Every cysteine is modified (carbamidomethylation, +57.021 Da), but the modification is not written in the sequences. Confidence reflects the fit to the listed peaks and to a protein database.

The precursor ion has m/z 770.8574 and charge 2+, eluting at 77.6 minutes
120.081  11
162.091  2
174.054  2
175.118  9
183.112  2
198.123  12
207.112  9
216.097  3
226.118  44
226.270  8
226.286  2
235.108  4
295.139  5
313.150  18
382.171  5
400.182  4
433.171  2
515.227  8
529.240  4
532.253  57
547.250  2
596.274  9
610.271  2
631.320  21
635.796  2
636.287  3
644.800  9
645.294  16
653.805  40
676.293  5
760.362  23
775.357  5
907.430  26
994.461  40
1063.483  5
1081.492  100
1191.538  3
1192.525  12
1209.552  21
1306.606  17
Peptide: FSPQSSFEVPMER
Est. probability: 99%
Modified residues: none
Formula: C68H101N17O22S
Theoretical neutral mass: 1539.7028 Da
Error: -1.6 ppm
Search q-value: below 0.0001
Protein: Iron-sulfur cluster biosynthesis family (CHLRE_07g338350v5, A0A2K3DKE5)
Species: Chlamydomonas reinhardtii
Order not shown by the fragments: F1-S2, P10-E12
Peaks accounted for: 120.081 immonium F; 175.118 y1; 198.123 internal PQ-CO; 207.112 a2; 216.097 internal QS; 226.118 internal PQ; 235.108 b2; 295.139 internal SPQ-H2O; 313.150 internal SPQ; 400.182 internal SPQS; 515.227 y4-NH3; 529.240 b5-H2O; 532.253 y4; 547.250 b5; 596.274 y10-H2O++; 631.320 y5; 644.800 y11-H2O++; 645.294 y11-NH3++; 653.805 y11++; 676.293 internal PQSSFE; 760.362 y6; 907.430 y7; 994.461 y8; 1063.483 y9-H2O; 1081.492 y9; 1191.538 y10-H2O; 1192.525 y10-NH3; 1209.552 y10; 1306.606 y11

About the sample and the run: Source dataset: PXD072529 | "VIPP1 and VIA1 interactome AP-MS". The study's record names Synechocystis sp. PCC 6803 and Chlamydomonas reinhardtii. Sample details: extract: co-immunoprecipitation eluate, in-gel trypsin digest. Digestion: trypsin. Note that fragmentation was by HCD.